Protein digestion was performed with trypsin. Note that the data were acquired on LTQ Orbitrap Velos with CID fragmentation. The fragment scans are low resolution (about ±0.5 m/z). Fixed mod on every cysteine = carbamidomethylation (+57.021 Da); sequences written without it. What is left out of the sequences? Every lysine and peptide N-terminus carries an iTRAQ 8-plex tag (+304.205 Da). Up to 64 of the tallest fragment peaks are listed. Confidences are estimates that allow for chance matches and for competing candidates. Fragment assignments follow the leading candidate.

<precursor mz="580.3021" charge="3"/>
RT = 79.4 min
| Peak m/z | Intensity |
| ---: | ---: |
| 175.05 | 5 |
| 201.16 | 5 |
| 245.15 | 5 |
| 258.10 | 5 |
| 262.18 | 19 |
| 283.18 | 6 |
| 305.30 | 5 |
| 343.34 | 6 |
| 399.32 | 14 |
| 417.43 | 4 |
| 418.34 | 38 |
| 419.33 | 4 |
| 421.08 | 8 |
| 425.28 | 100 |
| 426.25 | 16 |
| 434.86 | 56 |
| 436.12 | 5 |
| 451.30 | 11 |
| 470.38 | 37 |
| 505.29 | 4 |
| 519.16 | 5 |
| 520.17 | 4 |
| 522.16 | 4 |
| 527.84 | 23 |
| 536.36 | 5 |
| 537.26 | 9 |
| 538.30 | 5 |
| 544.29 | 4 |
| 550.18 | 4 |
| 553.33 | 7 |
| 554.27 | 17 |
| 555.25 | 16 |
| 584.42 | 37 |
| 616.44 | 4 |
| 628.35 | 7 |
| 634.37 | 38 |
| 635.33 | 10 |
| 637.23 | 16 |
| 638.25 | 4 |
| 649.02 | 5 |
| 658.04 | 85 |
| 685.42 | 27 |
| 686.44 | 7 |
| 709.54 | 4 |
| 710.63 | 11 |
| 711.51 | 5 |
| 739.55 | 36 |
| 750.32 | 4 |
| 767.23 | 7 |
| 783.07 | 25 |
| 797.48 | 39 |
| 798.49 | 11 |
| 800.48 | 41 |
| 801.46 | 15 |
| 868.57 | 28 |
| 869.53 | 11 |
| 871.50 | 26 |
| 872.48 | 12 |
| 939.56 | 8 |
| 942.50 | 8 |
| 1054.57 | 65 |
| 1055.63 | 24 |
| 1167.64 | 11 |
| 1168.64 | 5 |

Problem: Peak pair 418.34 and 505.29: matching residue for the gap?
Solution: The step is 86.95; serine (S) has residue mass 87.03 and matches it.

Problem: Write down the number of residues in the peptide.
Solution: 12 residues long.

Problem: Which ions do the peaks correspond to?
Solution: 175.05 y1 +R, 262.18 y2 +S, 425.28 y3 +Y, 685.42 y5 +IF, 343.34 y5++, 800.48 y6 +D, 871.50 y7 +A, 942.50 y8 +A, 553.33 y9++ +Y, 418.34 b1 +I, 505.29 b2 +S, 634.37 b3 +E, 797.48 b4 +Y, 399.32 b4++, 868.57 b5 +A, 434.86 b5++, 939.56 b6 +A, 470.38 b6++, 1054.57 b7 +D, 527.84 b7++, 1167.64 b8 +I, 584.42 b8++, 658.04 b9++ +F, 739.55 b10++ +Y, 783.07 b11++ +S, 245.15 y2-NH3, 554.27 y4-H2O, 544.29 y9-H2O++, 616.44 b3-H2O, 649.02 b9-H2O++, 419.33 b1 isotope, 426.25 y3 isotope, 635.33 b3 isotope, 686.44 y5 isotope, 798.49 b4 isotope, 801.46 y6 isotope, 869.53 b5 isotope, 872.48 y7 isotope, 1055.63 b7 isotope, 1168.64 b8 isotope

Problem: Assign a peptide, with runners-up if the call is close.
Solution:
- ISEYAADIFYSR: 99%